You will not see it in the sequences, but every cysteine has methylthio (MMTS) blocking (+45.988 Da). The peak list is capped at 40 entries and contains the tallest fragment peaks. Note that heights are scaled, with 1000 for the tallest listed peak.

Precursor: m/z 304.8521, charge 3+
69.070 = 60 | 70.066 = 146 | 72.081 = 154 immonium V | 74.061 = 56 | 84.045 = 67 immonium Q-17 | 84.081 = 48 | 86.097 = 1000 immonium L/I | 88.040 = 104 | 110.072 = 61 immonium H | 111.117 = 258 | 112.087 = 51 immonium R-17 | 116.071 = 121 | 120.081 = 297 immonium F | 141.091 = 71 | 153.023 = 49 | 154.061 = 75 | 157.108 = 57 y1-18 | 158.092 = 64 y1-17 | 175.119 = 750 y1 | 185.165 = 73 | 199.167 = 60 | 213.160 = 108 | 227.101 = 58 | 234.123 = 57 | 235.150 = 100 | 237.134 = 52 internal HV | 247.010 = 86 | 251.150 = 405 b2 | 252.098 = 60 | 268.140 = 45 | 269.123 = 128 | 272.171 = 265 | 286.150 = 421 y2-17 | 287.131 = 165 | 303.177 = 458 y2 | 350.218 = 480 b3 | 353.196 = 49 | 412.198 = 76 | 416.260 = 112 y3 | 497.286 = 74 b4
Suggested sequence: LHVFLQR, 0.99
Calculated mass: 911.5341 Da; Precursor mass error: +0.4 ppm; Explained intensity: 66%; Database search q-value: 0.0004; Source protein: AMP deaminase (AMD1, P15274); Residues: 558-564; Order not fixed by the main ion series: L1-H2

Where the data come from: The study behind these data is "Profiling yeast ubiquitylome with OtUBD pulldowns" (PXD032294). The biological source of the sample is Saccharomyces cerevisiae. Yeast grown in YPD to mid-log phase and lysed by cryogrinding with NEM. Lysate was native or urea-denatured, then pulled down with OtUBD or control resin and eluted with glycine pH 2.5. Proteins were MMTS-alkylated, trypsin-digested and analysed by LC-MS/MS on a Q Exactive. Sample conditions: material: whole cell lysate, affinity pulldown eluate; medium: YPD; time: mid-exponential phase. Proteins were cut into peptides with trypsin. The mass spectrometer used for acquisition was Q Exactive.